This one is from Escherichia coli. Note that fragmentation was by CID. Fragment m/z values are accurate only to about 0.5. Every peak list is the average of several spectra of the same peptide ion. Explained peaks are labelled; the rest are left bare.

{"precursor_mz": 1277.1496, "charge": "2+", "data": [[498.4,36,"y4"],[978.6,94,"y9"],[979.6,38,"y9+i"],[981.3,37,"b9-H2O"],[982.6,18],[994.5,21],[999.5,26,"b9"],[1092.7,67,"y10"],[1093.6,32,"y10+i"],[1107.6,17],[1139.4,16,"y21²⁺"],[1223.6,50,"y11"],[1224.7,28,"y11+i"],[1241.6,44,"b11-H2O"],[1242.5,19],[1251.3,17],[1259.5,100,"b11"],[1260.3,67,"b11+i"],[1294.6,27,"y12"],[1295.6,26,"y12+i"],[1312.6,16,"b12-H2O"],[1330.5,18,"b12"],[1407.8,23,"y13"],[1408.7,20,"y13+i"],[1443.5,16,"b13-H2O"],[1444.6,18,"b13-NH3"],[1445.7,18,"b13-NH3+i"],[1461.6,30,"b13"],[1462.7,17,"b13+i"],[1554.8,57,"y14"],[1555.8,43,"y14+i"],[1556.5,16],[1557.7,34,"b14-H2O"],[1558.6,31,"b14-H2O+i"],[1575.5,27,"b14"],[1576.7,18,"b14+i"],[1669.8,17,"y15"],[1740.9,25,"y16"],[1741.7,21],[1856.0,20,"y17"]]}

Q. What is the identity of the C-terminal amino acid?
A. Arginine, written R.

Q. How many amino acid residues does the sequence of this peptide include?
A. Peptide length = 23 residues.

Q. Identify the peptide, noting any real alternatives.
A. EFGINHDADFLAMNPNGLVPLLR (confidence 99%)